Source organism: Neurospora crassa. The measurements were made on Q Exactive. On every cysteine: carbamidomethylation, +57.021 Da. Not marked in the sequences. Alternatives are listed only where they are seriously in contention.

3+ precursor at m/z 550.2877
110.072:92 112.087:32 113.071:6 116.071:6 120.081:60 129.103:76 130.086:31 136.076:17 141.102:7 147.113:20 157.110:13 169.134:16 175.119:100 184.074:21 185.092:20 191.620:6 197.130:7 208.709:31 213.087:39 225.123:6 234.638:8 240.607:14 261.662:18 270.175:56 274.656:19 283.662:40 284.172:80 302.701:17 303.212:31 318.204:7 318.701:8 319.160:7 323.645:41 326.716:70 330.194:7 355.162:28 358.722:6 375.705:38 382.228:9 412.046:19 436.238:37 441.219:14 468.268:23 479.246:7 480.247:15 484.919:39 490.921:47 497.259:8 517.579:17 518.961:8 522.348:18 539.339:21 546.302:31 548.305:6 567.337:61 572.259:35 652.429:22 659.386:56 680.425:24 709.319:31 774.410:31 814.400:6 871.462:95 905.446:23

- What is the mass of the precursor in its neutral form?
  1647.841 Da; that is (m/z − 1.00728) times 3.

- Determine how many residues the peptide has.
  13 residues in total.

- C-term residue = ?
  Residue: arginine (R).

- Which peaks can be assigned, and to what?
  175.119 -> y1; 303.212 -> y2; 546.302 -> y4; 659.386 -> y5; 330.194 -> y5(2+); 774.410 -> y6; 871.462 -> y7; 436.238 -> y7(2+); 157.110 -> y1-H2O; 382.228 -> b3-NH3; 468.268 -> b4-H3PO4; 234.638 -> b4-H3PO4(2+); 567.337 -> b5-H3PO4; 284.172 -> b5-H3PO4(2+); 680.425 -> b6-H3PO4; 112.087 -> immonium R-NH3

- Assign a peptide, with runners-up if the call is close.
  KRNS[+79.9663]VIPDLNEKR, 99%

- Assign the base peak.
  m/z 175.119 represents y1, namely the last residue (R), charge 1+.

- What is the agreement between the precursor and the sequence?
  Theoretical m/z = 550.2892, thus error = -2.7 ppm.